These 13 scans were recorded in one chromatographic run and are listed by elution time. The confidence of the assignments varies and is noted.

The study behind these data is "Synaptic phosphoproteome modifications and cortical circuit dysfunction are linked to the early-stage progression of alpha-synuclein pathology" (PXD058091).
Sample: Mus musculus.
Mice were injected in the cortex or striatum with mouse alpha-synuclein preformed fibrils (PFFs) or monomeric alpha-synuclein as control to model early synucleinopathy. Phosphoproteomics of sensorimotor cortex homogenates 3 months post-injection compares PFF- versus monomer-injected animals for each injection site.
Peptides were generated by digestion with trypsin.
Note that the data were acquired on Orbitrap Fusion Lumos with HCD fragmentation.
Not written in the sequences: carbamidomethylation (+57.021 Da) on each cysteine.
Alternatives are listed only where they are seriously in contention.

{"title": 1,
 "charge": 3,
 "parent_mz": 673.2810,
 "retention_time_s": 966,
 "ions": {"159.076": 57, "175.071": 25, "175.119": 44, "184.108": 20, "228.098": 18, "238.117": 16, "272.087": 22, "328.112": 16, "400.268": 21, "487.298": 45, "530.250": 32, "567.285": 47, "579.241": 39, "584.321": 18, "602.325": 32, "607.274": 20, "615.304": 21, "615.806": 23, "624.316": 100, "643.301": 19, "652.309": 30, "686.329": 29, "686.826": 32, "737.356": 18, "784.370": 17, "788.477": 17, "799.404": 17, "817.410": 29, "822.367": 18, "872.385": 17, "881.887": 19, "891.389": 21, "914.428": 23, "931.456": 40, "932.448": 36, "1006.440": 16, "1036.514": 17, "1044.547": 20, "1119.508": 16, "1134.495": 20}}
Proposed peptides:
1. SASSDTS[Phospho]EELNSQDSPKR | 85%
2. SAS[Phospho]SDTSEELNSQDSPKR | 5%
Calculated monoisotopic mass: 2016.8273 Da; Species: Mus musculus; Residues the ladder does not order: S1-A2, S3-E9, S12-Q13, P16-K17
Fragment assignments under the best match:
- y1 +R, 175.119
- y3 +PK, 400.268
- y4 +S, 487.298
- y5 +D, 602.325
- y7 +SQ, 817.410
- y8 +N, 931.456
- y9 +L, 1044.547
- b2 +SA, 159.076
- y7-18, 799.404
- y8-17, 914.428
- y11-17^2, 643.301
- y12-98^2, 686.329
- b3-18, 228.098
- y12-98^2+i, 686.826

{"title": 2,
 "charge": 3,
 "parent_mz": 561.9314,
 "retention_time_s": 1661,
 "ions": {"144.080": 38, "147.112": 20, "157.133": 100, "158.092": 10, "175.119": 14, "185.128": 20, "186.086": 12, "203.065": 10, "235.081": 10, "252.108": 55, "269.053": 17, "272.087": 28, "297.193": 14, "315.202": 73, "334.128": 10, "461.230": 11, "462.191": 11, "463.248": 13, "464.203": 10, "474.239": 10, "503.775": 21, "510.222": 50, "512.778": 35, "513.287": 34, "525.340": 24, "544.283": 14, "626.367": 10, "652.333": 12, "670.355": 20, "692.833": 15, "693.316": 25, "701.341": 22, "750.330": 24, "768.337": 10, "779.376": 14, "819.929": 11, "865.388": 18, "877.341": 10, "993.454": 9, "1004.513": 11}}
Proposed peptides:
1. ALNAET[Phospho]PKSS[Phospho]PLPAK | 80%
2. ALNAET[Phospho]PKS[Phospho]SPLPAK | 20%
Species: Mus musculus
Fragment assignments under the best match:
- y1 +K, 147.112
- y3 +PA, 315.202
- y5 +PL, 525.340
- y7 +SS[Phospho], 779.376
- y9 +PK, 1004.513
- y12^2 +AET[Phospho], 693.316
- y13^2 +N, 750.330
- b2 +AL, 185.128
- y3-18, 297.193
- y10-98^2, 544.283
- y13-98^2, 701.341
- a2, 157.133

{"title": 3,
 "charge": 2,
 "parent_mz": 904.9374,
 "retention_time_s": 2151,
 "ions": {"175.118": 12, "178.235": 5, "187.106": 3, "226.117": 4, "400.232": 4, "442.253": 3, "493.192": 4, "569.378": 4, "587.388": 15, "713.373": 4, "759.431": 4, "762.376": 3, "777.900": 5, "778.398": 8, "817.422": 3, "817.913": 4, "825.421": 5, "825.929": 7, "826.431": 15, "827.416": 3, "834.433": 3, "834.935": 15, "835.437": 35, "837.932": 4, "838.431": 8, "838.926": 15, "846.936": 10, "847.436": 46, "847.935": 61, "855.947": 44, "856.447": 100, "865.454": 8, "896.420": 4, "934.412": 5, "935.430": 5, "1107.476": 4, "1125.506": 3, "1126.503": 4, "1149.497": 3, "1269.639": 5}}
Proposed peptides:
1. RERPGST[Phospho]GEGDLVSLR | 60%
2. RERPGS[Phospho]TGEGDLVSLR | 35%
Species: Mus musculus
Fragment assignments under the best match:
- y1 +R, 175.118
- y5, 587.388
- y7 +GD, 759.431
- y10 +T[Phospho]GE, 1126.503
- y14^2, 762.376
- b3 +RER, 442.253
- b10, 1107.476
- y5-18, 569.378
- y13-98, 1269.639
- y14-98^2, 713.373
- y15-98^2, 777.900
- precursor-98^2, 855.947
- precursor-17^2, 896.420
- y15-98^2+i, 778.398

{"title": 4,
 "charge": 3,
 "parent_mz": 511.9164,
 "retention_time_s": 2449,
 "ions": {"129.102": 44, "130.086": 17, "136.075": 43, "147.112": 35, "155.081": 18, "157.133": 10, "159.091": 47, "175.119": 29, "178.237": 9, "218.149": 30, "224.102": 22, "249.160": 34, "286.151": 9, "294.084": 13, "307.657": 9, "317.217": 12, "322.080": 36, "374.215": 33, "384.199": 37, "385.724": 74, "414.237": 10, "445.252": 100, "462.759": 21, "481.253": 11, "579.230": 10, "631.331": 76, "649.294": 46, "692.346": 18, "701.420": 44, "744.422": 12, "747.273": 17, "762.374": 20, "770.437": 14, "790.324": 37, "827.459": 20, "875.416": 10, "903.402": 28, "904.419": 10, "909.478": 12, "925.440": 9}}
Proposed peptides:
1. SRS[Phospho]APPNLWAAQR | 60%
2. S[Phospho]RSAPPNLWAAQR | 40%
Species: Mus musculus
Fragment assignments under the best match:
- y1 +R, 175.119
- y3 +AQ, 374.215
- y4 +A, 445.252
- y5 +W, 631.331
- y6 +L, 744.422
- b5, 579.230
- b7 +PN, 790.324
- b8 +L, 903.402
- y2-17, 286.151
- y5-17^2, 307.657
- b4-98, 384.199
- b5-98, 481.253
- b7-98, 692.346
- a8, 875.416
- imm W, 159.091

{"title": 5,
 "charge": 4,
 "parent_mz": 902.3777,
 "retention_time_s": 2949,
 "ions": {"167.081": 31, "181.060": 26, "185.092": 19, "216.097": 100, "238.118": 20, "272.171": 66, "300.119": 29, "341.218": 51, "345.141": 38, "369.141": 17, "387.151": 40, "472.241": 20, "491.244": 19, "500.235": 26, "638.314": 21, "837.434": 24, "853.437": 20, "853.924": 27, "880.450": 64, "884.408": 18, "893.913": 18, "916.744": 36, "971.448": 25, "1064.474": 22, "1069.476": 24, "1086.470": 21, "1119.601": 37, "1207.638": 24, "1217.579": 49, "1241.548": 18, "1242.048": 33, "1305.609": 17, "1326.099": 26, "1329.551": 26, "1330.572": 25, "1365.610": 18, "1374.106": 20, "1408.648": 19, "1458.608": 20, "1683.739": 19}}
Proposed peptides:
1. SQETSCPS[Phospho]PASSVASHETPKEGADDFGEFQSEK | 65%
2. SQETS[Phospho]CPSPASSVASHETPKEGADDFGEFQSEK | 10%
Fragment assignments under the best match:
- y4, 491.244
- y5 +F, 638.314
- y8 +FGE, 971.448
- y9 +D, 1086.470
- y12 +GAD, 1329.551
- y13 +E, 1458.608
- y15 +PK, 1683.739
- y19^2, 1069.476
- y23^2, 1241.548
- b2 +SQ, 216.097
- b3 +E, 345.141
- y27-98^2, 1408.648
- y23^2+i, 1242.048

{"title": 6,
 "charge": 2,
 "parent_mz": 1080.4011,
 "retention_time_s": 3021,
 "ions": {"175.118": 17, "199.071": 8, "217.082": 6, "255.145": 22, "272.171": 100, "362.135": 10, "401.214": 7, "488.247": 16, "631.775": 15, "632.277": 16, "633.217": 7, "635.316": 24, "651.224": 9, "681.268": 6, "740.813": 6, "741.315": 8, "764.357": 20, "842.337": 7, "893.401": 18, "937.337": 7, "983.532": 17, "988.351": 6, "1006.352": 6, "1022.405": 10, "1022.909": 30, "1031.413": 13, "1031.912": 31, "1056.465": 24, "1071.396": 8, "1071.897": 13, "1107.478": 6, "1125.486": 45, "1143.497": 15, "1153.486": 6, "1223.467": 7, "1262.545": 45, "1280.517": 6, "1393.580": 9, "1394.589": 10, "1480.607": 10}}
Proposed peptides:
1. ESYSDSMHS[Phospho]YEEFSEPR | 99%
Calculated monoisotopic mass: 2158.7827 Da; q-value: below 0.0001; Species: Mus musculus; Residues the ladder does not order: E1-S2, Y3-H8
Fragment assignments:
- y1 +R, 175.118
- y2 +P, 272.171
- y3 +E, 401.214
- y4 +S, 488.247
- y5 +F, 635.316
- y6 +E, 764.357
- y7 +E, 893.401
- y8 +Y, 1056.465
- y9 +S[Phospho], 1223.467
- b2 +ES, 217.082
- b8, 937.337
- y2-17, 255.145
- y9-98, 1125.486
- y10-98, 1262.545
- y10-98^2, 631.775
- y11-98, 1393.580
- y12-98, 1480.607
- y12-98^2, 740.813
- b2-18, 199.071
- b3-18, 362.135
- b6-18, 651.224
- b9-98, 1006.352
- precursor-98^2, 1031.413
- precursor-18^2, 1071.396
- y10-98^2+i, 632.277
- y12-98^2+i, 741.315
- precursor-98^2+i, 1031.912
- precursor-18^2+i, 1071.897
- y11-98+i, 1394.589

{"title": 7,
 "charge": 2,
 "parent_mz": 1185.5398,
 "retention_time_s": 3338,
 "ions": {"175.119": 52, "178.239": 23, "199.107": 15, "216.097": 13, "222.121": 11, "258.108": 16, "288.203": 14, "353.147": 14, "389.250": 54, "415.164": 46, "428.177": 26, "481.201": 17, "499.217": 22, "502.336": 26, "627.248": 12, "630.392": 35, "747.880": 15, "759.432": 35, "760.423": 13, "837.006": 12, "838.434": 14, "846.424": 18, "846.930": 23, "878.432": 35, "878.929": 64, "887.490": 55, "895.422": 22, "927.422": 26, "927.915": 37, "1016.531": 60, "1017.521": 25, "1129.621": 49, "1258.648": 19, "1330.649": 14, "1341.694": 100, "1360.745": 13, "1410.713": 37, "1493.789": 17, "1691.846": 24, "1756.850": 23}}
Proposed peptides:
1. ETTGGAPTM[Oxidation]S[Phospho]PDLEQEQLTIR | 90%
Calculated monoisotopic mass: 2369.0458 Da; Species: Mus musculus; Residues the ladder does not order: E1-A6, P7-S10, P11-D12
Fragment assignments:
- y1 +R, 175.119
- y2 +I, 288.203
- y3 +T, 389.250
- y4 +L, 502.336
- y5 +Q, 630.392
- y6 +E, 759.432
- y7 +Q, 887.490
- y8 +E, 1016.531
- y9 +L, 1129.621
- y11 +PD, 1341.694
- y15^2, 927.422
- y12-98, 1410.713
- y15-98^2, 878.432
- y15-64^2, 895.422
- b5-18, 428.177
- b6-18, 499.217
- int. PT, 199.107
- int. TGG, 216.097
- int. EQ, 258.108
- y15-98^2+i, 878.929
- y15^2+i, 927.915

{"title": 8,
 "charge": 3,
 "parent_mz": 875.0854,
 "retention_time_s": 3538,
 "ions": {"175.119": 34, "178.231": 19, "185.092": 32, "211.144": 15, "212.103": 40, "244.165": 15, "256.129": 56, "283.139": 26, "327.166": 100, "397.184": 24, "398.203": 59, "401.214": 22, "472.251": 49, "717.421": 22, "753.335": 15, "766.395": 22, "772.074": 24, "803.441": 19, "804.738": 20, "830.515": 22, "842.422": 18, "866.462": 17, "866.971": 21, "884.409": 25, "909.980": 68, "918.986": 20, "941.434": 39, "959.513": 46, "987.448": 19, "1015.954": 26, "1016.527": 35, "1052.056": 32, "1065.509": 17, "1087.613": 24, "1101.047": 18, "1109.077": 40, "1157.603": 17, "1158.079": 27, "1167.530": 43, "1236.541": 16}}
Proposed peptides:
1. IPNANVS[Phospho]GSHRGS[Phospho]VQELSTIQIR | 60%
2. IPNANVSGS[Phospho]HRGS[Phospho]VQELSTIQIR | 25%
Species: Mus musculus
Fragment assignments under the best match:
- y1 +R, 175.119
- y6, 717.421
- y7 +L, 830.515
- y9 +QE, 1087.613
- b2 +IP, 211.144
- y14-98^2, 803.441
- y20-98^2, 1101.047
- y21-98^2, 1158.079
- precursor-98^3, 842.422

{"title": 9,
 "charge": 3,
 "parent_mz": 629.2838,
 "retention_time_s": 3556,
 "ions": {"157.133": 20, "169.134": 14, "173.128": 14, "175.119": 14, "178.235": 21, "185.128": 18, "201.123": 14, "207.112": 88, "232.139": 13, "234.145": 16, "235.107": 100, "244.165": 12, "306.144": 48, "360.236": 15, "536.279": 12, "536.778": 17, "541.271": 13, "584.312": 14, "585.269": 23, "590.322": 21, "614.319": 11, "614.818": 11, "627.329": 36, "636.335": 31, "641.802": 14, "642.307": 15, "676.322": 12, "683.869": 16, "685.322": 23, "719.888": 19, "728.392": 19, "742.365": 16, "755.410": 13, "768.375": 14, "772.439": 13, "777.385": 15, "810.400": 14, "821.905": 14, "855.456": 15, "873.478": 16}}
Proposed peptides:
1. YAALSLS[Phospho]ETS[Phospho]LTEKGR | 80%
2. YAALSLS[Phospho]ET[Phospho]SLTEKGR | 10%
Species: Mus musculus
Fragment assignments under the best match:
- y1 +R, 175.119
- y2 +G, 232.139
- y3 +K, 360.236
- y5 +TE, 590.322
- b2 +YA, 235.107
- b3 +A, 306.144
- y8-98, 873.478
- y10-98^2, 585.269
- y11-98^2, 641.802
- y12-98^2, 685.322
- y14-98^2, 777.385
- a2, 207.112
- int. AL-28, 157.133
- int. LS-28, 173.128
- int. AL, 185.128
- int. LS, 201.123
- y11-98^2+i, 642.307

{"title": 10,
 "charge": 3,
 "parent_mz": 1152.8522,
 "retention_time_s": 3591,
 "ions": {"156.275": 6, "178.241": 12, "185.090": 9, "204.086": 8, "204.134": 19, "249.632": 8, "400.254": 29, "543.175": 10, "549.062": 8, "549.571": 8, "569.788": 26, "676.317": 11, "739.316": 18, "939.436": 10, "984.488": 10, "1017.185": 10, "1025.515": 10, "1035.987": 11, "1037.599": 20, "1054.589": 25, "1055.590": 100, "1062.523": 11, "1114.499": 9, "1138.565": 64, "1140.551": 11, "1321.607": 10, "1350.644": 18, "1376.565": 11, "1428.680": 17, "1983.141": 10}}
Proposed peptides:
1. DGSGENLAASQERLPS[Phospho]DGELPDPGPCAQQPVGK | 45%
2. DGSGENLAAS[Phospho]QERLPSDGELPDPGPCAQQPVGK | 10%
3. DGS[Phospho]GENLAASQERLPSDGELPDPGPCAQQPVGK | 5%
Fragment assignments under the best match:
- y2 +GK, 204.134
- y4 +PV, 400.254
- y9, 984.488
- y11 +PG, 1138.565
- y11^2, 569.788
- y13 +PD, 1350.644
- y24^2, 1321.607
- y32^3, 1114.499
- b14, 1428.680
- b6-17, 543.175

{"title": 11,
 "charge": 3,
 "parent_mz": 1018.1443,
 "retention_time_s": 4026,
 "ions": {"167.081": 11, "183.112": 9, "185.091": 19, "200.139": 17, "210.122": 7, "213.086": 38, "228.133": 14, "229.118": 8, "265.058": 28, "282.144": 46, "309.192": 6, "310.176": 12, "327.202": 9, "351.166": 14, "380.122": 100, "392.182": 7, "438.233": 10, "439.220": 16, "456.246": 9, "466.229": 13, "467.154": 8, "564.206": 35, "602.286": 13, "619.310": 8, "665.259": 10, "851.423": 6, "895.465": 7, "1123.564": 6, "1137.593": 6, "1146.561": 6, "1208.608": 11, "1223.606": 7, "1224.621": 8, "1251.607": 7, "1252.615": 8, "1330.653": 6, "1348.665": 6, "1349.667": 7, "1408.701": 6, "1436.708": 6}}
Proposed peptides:
1. QVVEYYASQGISPGAPRPSTPAMTPSPS[Phospho]P | 90%
Calculated monoisotopic mass: 3051.4049 Da; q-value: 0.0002; Species: Mus musculus; Residues the ladder does not order: Q1-V2, Y6-M23, P27-P29
Fragment assignments:
- y3 +PS[Phospho]P, 380.122
- y4 +S, 467.154
- y5 +P, 564.206
- y6 +T, 665.259
- b2 +QV, 228.133
- b3 +V, 327.202
- b4 +E, 456.246
- b5 +Y, 619.310
- y2-98, 185.091
- y2-18, 265.058
- y3-98, 282.144
- y5-98, 466.229
- b2-18, 210.122
- b3-18, 309.192
- b3-17, 310.176
- b4-18, 438.233
- b4-17, 439.220
- b5-17, 602.286
- a2, 200.139
- int. VE, 229.118
- int. VEY, 392.182

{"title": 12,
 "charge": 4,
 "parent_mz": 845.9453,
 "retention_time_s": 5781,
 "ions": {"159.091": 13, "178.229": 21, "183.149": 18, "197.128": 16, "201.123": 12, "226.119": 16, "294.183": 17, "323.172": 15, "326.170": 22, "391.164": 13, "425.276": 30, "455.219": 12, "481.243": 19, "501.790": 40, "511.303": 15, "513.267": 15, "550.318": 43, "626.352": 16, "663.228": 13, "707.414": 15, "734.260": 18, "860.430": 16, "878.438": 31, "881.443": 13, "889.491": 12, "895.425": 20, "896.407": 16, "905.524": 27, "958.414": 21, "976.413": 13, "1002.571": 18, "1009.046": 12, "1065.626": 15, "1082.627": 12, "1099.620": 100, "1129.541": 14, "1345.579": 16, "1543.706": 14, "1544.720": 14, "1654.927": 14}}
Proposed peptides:
1. HGLS[Phospho]SVDSLPLDELPSTVQLLPPPTPVPAPAR | 30%
2. HGLSS[Phospho]VDSLPLDELPSTVQLLPPPTPVPAPAR | 25%
Fragment assignments under the best match:
- y5, 511.303
- y7 +PV, 707.414
- y9 +PT, 905.524
- y10 +P, 1002.571
- y10^2, 501.790
- y11 +P, 1099.620
- y11^2, 550.318
- b9, 976.413
- b14, 1543.706
- b9-98, 878.438
- b9-18, 958.414
- int. PV, 197.128
- int. SL, 201.123
- int. PVP, 294.183
- int. PLD, 326.170
- int. PSTVQ, 513.267
- int. PSTVQL, 626.352
- b14+i, 1544.720

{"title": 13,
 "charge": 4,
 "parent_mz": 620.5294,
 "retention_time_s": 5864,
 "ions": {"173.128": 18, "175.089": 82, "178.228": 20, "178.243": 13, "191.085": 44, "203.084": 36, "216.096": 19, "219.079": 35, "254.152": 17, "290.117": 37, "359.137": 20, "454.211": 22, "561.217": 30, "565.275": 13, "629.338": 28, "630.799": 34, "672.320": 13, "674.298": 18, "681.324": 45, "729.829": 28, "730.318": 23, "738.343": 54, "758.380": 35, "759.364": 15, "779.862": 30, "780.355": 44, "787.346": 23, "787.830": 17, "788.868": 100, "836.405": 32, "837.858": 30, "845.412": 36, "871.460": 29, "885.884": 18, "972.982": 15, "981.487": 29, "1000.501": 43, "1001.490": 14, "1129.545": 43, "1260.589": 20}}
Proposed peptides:
1. AMSMASILTNTMEELEES[Phospho]RQK | 99%
Calculated monoisotopic mass: 2478.0842 Da; Species: Mus musculus; Residues the ladder does not order: A1-M2, M4-L8, T11-K21
Fragment assignments:
- y11^2, 730.318
- y12^2 +N, 787.346
- y13^2 +T, 837.858
- b2 +AM, 203.084
- b3 +S, 290.117
- y5-98, 629.338
- y6-98, 758.380
- y7-98, 871.460
- y8-98, 1000.501
- y9-98, 1129.545
- y9-98^2, 565.275
- y10-98, 1260.589
- y10-98^2, 630.799
- y11-98^2, 681.324
- y12-98^2, 738.343
- y13-98^2, 788.868
- y14-98^2, 845.412
- y14-17^2, 885.884
- b6-18, 561.217
- b7-18, 674.298
- a2, 175.089
- int. MS-28, 191.085
- int. MS, 219.079